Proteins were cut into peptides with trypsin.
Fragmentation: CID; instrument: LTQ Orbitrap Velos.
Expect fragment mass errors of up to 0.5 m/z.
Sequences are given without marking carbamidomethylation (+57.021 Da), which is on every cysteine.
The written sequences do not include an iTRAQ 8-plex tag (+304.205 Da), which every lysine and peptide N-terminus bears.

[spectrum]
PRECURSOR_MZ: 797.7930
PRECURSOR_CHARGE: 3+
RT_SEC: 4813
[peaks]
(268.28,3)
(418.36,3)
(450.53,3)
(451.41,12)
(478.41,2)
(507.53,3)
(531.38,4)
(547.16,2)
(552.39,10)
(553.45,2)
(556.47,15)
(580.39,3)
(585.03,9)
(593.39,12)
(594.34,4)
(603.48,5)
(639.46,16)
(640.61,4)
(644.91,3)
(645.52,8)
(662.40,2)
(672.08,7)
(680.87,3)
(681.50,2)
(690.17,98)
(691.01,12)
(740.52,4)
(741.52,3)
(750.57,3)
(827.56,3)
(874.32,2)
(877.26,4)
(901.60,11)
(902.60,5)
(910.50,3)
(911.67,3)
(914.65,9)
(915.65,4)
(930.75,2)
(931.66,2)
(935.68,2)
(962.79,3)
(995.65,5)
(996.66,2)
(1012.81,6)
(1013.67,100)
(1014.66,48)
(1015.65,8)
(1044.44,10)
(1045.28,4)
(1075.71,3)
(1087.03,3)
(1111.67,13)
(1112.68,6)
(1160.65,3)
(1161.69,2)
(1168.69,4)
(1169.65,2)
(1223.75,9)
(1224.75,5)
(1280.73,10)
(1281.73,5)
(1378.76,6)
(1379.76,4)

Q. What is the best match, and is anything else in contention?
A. ILNPDGVPLGPLDFSTK
Estimated confidence: confident, 99%
Next best: -

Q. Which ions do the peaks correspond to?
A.
- b7, 1013.67
- y10 2+, 690.17
- y6, 1014.66
- y3, 639.46
- y7, 1111.67
- y1, 451.41
- y5, 901.60
- y2, 552.39
- b10, 1280.73
- b6, 914.65
- y8 2+, 585.03
- b9, 1223.75
- y6 13C, 1015.65
- b3, 645.52
- y10, 1378.76
- y7 13C, 1112.68
- y5 13C, 902.60
- b9-H2O 2+, 603.48
- b7-H2O, 995.65
- b9 13C, 1224.75
- y3 13C, 640.61
- y8, 1168.69
- y10 13C, 1379.76
- b2, 531.38
- b6 13C, 915.65
- b1, 418.36
- y8 13C, 1169.65
- y2 13C, 553.45

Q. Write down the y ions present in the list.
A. y1, y2, y3, y5, y6, y7, y8 and y10.

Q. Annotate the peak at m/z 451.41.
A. For m/z 451.41, the assignment is y1: the last residue (K), charge 1+.

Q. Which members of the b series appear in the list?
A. b1, b2, b3, b6, b7, b9 and b10.